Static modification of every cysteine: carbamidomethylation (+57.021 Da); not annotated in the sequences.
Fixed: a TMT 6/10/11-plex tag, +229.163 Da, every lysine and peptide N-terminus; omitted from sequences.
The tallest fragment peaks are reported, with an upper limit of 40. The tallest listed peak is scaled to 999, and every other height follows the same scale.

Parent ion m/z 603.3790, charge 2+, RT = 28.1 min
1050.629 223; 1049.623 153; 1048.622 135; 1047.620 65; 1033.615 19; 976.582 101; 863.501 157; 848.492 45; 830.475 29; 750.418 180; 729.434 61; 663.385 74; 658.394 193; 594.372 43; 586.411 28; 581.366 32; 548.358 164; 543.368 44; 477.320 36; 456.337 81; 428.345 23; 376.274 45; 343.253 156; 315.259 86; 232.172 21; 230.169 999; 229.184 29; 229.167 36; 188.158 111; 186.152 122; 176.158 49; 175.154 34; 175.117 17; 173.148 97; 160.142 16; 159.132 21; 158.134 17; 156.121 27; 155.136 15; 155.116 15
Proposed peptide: LISDATK (almost certain)
Formula: C48[13C]8H98N10[15N]2O16
Precursor error: +0.1 ppm
Cleavages seen: 6 of 6
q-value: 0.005
Fragment assignments:
tag ion: 230.169
b4: 658.394
y5: 750.418
y3: 548.358
y6: 863.501
b1: 343.253
a1: 315.259
b2: 456.337
y4: 663.385
b5: 729.434
y1: 376.274
b3: 543.368
precursor-H2O 2+: 594.372
y2: 477.320
b6: 830.475
a2: 428.345

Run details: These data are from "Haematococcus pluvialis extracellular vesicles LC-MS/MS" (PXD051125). Protease used: trypsin.